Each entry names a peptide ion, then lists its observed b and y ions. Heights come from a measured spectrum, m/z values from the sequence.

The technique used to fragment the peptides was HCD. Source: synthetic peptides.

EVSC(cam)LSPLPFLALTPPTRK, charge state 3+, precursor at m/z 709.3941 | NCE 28
147.113 → 1.0 y1
229.118 → 16.7 b2
299.687 → 6.2 y5^2
316.150 → 2.9 b3
350.211 → 2.9 y6^2
406.753 → 0.6 y7^2
442.272 → 2.0 y8^2
476.181 → 3.3 b4
498.814 → 1.2 y9^2
501.314 → 2.6 y4
589.265 → 3.3 b5
598.367 → 55.9 y5
620.874 → 42.6 y11^2
676.297 → 1.9 b6
677.416 → 6.6 y12^2
699.415 → 25.0 y6
725.943 → 74.2 y13^2
769.459 → 100.0 y14^2
812.499 → 15.0 y7
826.001 → 37.5 y15^2
883.536 → 16.1 y8
886.434 → 3.8 b8
906.016 → 13.9 y16^2
949.532 → 45.6 y17^2
996.620 → 6.1 y9
1130.555 → 2.9 b10
1143.688 → 2.5 y10
1240.741 → 17.5 y11
1314.676 → 1.2 b12
1353.825 → 0.6 y12
1450.878 → 3.9 y13
1537.910 → 1.1 y14

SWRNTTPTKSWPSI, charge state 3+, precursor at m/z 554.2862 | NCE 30
132.102 → 45.0 y1
219.134 → 12.3 y2
274.119 → 12.3 b2
316.187 → 42.3 y3
323.159 → 7.0 b5^2
373.683 → 10.6 b6^2
430.220 → 12.6 b3
458.250 → 45.0 y8^2
502.266 → 8.6 y4
536.780 → 9.0 b9^2
544.263 → 12.1 b4
580.296 → 15.5 b10^2
645.310 → 34.0 b5
673.336 → 19.9 b11^2
717.393 → 13.5 y6
746.358 → 71.0 b6
765.378 → 8.0 b13^2
818.441 → 10.4 y7
915.493 → 100.0 y8
944.458 → 9.8 b8

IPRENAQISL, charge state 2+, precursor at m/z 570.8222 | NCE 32
132.102 → 12.0 y1
211.144 → 1.0 b2
219.134 → 42.5 y2
305.669 → 0.9 b5^2
332.218 → 2.7 y3
341.188 → 5.6 b6^2
367.245 → 1.5 b3
405.217 → 18.9 b7^2
461.759 → 2.6 b8^2
496.288 → 1.8 b4
505.275 → 4.5 b9^2
514.280 → 0.6 y9^2
610.331 → 4.3 b5
681.368 → 21.0 b6
809.426 → 100.0 b7
922.510 → 25.1 b8
930.500 → 1.3 y8
1009.543 → 5.2 b9
1027.553 → 7.3 y9

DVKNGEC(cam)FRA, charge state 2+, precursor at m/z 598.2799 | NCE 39
215.103 → 4.9 b2
246.156 → 4.5 y2
343.198 → 1.0 b3
393.224 → 6.0 y3
457.241 → 3.5 b4
491.232 → 20.0 y8^2
514.262 → 0.5 b5
540.766 → 1.8 y9^2
553.255 → 21.1 y4
643.305 → 0.5 b6
682.298 → 7.1 y5
739.319 → 58.1 y6
853.362 → 100.0 y7
981.457 → 20.7 y8

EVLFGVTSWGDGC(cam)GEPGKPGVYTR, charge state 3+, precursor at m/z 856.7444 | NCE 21
175.119 → 0.7 y1
229.118 → 26.1 b2
276.167 → 1.1 y2
342.202 → 26.3 b3
346.690 → 0.9 y6^2
410.737 → 0.5 y7^2
439.230 → 1.0 y3
487.775 → 13.6 y9^2
489.271 → 9.6 b4
546.292 → 7.0 b5
552.296 → 0.9 y10^2
580.807 → 2.2 y11^2
645.361 → 16.9 b6
660.822 → 0.7 y12^2
689.333 → 7.0 y13^2
692.373 → 9.5 y6
746.408 → 4.9 b7
746.846 → 5.4 y14^2
775.357 → 33.9 y15^2
833.440 → 2.2 b8
868.396 → 31.1 y16^2
911.912 → 36.4 y17^2
938.930 → 0.5 b18^2
962.436 → 100.0 y18^2
974.542 → 5.3 y9
1011.971 → 17.6 y19^2
1019.520 → 2.1 b9
1040.481 → 79.1 y20^2
1114.016 → 42.8 y21^2
1160.606 → 0.7 y11
1170.557 → 15.0 y22^2
1191.568 → 0.6 b11
1377.658 → 1.4 y13
1594.684 → 1.1 b15

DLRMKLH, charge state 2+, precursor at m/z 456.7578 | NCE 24
156.077 → 100.0 y1
229.118 → 5.9 b2
269.161 → 18.8 y2
399.244 → 45.6 y6^2
528.296 → 2.8 y4
644.355 → 7.9 b5
757.439 → 25.6 b6

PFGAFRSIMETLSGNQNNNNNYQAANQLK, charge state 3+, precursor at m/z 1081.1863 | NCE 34
147.113 → 31.5 y1
245.128 → 21.2 b2
260.197 → 31.7 y2
302.150 → 12.7 b3
373.187 → 16.6 b4
388.255 → 26.1 y3
502.298 → 67.7 y4
568.781 → 18.4 b10^2
573.336 → 68.0 y5
619.305 → 26.3 b11^2
644.373 → 100.0 y6
676.357 → 16.2 b6
763.389 → 15.9 b7
772.431 → 40.3 y7
876.473 → 27.9 b8
935.495 → 38.1 y8
1007.513 → 32.0 b9
1049.537 → 27.6 y9
1136.556 → 43.7 b10
1163.580 → 20.8 y10
1237.603 → 34.8 b11
1277.623 → 21.8 y11
1350.688 → 38.1 b12
1391.666 → 15.8 y12
1437.719 → 22.1 b13
1608.784 → 15.5 b15

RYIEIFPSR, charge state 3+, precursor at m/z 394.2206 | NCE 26
175.119 → 7.5 y1
180.106 → 12.5 y3^2
217.132 → 0.5 b3^2
253.640 → 6.8 y4^2
262.151 → 5.1 y2
281.653 → 1.2 b4^2
310.182 → 0.2 y5^2
320.172 → 2.6 b2
338.195 → 0.3 b5^2
359.204 → 100.0 y3
433.256 → 11.2 b3
506.272 → 27.7 y4
562.298 → 58.0 b4
619.356 → 6.1 y5
675.382 → 53.7 b5
748.399 → 0.5 y6
822.451 → 3.0 b6

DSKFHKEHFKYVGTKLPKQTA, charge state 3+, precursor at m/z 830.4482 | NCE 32
191.103 → 16.4 y2
319.161 → 13.7 y3
331.161 → 12.7 b3
447.256 → 13.8 y4
472.282 → 5.7 y9^2
478.230 → 34.7 b4
505.246 → 10.8 b8^2
544.309 → 100.0 y5
578.780 → 29.5 b9^2
615.289 → 31.4 b5
642.828 → 55.9 b10^2
657.393 → 17.6 y6
667.396 → 5.5 y12^2
724.359 → 39.1 b11^2
743.383 → 16.5 b6
773.894 → 38.5 b12^2
809.459 → 8.5 y14^2
852.928 → 9.5 b14^2
872.426 → 14.0 b7
916.976 → 13.9 b15^2
943.557 → 37.4 y9
973.518 → 31.7 b16^2
1006.557 → 20.9 y17^2
1009.485 → 13.7 b8
1042.625 → 22.0 y10
1080.092 → 14.3 y18^2
1156.553 → 14.9 b9
1205.689 → 19.1 y11

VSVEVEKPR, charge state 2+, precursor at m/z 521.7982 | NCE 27
175.119 → 10.9 y1
187.108 → 29.2 b2
272.172 → 16.6 y2
286.176 → 6.1 b3
379.214 → 22.7 y6^2
400.267 → 18.1 y3
415.219 → 20.0 b4
428.748 → 87.2 y7^2
472.264 → 100.0 y8^2
514.287 → 5.0 b5
529.309 → 42.6 y4
628.378 → 39.3 y5
643.330 → 3.8 b6
757.420 → 65.4 y6
856.489 → 35.6 y7
943.521 → 22.6 y8